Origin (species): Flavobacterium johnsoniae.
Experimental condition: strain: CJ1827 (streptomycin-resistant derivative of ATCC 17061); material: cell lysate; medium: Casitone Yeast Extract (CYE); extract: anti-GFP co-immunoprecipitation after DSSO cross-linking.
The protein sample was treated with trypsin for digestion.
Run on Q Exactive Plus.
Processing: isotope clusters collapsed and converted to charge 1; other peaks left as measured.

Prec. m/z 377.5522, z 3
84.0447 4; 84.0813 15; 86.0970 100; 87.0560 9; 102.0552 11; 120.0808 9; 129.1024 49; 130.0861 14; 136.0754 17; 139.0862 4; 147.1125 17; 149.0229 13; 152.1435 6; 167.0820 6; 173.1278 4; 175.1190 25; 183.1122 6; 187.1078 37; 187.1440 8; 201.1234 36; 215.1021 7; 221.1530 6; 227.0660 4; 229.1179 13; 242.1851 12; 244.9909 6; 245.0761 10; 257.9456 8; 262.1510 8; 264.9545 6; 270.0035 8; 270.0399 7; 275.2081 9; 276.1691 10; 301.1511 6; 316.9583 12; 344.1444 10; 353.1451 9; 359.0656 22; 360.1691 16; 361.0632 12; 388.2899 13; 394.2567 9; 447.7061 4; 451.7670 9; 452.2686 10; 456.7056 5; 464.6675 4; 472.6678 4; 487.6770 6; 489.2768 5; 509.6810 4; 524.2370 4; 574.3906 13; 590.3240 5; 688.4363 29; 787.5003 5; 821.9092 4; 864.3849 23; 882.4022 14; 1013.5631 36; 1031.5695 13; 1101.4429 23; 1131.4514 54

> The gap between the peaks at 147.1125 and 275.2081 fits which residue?
The gap equals 128.0956 and corresponds to lysine (K), which has a residue mass of 128.0950.

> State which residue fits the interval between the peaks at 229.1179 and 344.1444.
Peak-to-peak difference 115.0265; matches aspartate (D), residue mass 115.0269.

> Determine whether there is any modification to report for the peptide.
Negative.

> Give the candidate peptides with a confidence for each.
VEDVNSVLKK
How sure: very high

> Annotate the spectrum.
m/z 147.1125: y1
m/z 275.2081: y2
m/z 388.2899: y3
m/z 574.3906: y5
m/z 688.4363: y6
m/z 787.5003: y7
m/z 394.2567: y7²⁺
m/z 451.7670: y8²⁺
m/z 1031.5695: y9
m/z 229.1179: b2
m/z 344.1444: b3
m/z 129.1024: y1-H2O
m/z 130.0861: y1-NH3
m/z 1013.5631: y9-H2O
m/z 201.1234: a2
m/z 301.1511: internal VNS
m/z 84.0447: E-H2O immonium
m/z 84.0813: K-NH3 immonium
m/z 86.0970: L/I immonium
m/z 87.0560: N immonium
m/z 102.0552: E immonium

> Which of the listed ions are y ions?
y1, y2, y3, y5, y6, y7, y8 and y9.

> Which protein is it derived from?
Peptidase family M16 domain protein (Fjoh_2253, A5FHP1), residues 884 to 893.

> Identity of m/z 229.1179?
The identity of the m/z 229.1179 peak is b2: the first 2 residues (VE), charge 1+.

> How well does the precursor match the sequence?
Using the theoretical m/z of 377.5520, one obtains an error of +0.4 ppm.